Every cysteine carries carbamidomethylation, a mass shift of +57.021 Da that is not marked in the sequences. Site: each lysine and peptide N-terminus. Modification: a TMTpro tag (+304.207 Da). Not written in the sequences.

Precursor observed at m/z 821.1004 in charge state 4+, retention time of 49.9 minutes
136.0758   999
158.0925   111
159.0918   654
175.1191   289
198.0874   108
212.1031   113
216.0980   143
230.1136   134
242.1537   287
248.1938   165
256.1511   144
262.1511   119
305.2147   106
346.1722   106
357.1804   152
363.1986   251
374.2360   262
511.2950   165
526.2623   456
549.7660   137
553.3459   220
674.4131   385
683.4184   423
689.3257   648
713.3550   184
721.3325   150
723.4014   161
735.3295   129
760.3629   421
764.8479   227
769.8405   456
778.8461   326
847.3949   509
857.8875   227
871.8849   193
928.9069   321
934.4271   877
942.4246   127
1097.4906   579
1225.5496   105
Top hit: S(ph)HSDNDRPNCSWNTQYSSAYYTSR at M+1, confident, 98%
Modified residues: phosphorylation on S1
Elemental formula: C128[13C]7H196N39[15N]2O51PS
Explained intensity: 74%
Organism: Mus musculus
Observed mass: 3280.372 Da (M+1 peak)
Peak labels: 136.08: imm(Y); 934.43: y8; 159.09: imm(W); 689.33: y5; 1097.49: y9; 847.39: y7; 526.26: y4; 760.36: y6; 778.85: b11-H3PO4++; 928.91: b13-H3PO4++; 175.12: y1; 363.20: y3; 871.88: b12-H3PO4++; 713.36: b4-H3PO4; 511.30: b2-H3PO4; 357.18: b4-H3PO4++; 256.15: b2-H3PO4++; 216.10: NT internal; 549.77: b7-H3PO4++; 230.11: TQ internal; 735.33: b10-H3PO4++; 942.42: b6-H3PO4; 262.15: y2; 212.10: PN internal; 158.09: y1-NH3; 198.09: NT-H2O internal; 346.17: y3-NH3; 305.21: tag ion; 1225.55: y10

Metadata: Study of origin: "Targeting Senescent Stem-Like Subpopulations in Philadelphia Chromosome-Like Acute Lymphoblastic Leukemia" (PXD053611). The biological source of the sample is Mus musculus. Experimental condition: run type: fraction series; material: leukemia cells from xenograft; health: CRLF2-rearranged Ph-like B-cell acute lymphoblastic leukemia; treatment: ruxolitinib in vivo; extract: TiO2 phosphopeptide enrichment; mixed channels: ruxolitinib 0, 3, 7, 28, 56 days in two xenograft models; fraction: 18. Protein cleavage by trypsin. Acquired on Q Exactive HF with HCD.